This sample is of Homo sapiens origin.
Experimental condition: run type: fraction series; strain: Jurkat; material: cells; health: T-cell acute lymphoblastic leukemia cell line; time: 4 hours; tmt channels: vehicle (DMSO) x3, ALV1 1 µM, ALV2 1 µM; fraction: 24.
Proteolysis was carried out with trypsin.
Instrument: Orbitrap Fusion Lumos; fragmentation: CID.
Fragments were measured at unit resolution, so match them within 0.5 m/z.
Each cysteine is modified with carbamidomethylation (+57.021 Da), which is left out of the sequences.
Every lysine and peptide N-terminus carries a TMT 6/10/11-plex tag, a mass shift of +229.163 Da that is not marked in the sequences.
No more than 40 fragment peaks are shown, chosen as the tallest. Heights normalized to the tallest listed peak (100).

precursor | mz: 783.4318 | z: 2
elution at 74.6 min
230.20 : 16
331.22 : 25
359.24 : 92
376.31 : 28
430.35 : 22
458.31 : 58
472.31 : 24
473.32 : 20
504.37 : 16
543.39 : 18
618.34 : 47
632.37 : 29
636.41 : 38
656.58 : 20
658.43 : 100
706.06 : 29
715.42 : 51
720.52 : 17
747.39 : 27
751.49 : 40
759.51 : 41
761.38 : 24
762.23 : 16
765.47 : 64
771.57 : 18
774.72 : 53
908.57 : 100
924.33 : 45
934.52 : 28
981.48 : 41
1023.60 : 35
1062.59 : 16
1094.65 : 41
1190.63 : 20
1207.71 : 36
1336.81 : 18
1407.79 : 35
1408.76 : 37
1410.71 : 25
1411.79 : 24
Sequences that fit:
  EIADFEQQK - confident
PTMs: only the fixed ones; Elemental formula: C64[13C]8H114N14[15N]2O22; Error: -0.8 ppm; Share of listed intensity explained: 48%; Backbone bonds with an ion: 8 of 8; Protein's organism: Homo sapiens; Observed mass: 1564.849 Da
Explained peaks: a1 = 331.22 | b1 = 359.24 | y1 = 376.31 | b2 = 472.31 | y2 = 504.37 | b3 = 543.39 | y3 = 632.37 | b4 = 658.43 | y4 = 761.38 | parent-18^2 = 774.72 | y5 = 908.57 | b6 = 934.52 | y6 = 1023.60 | b7 = 1062.59 | y7 = 1094.65 | b8 = 1190.63 | y8 = 1207.71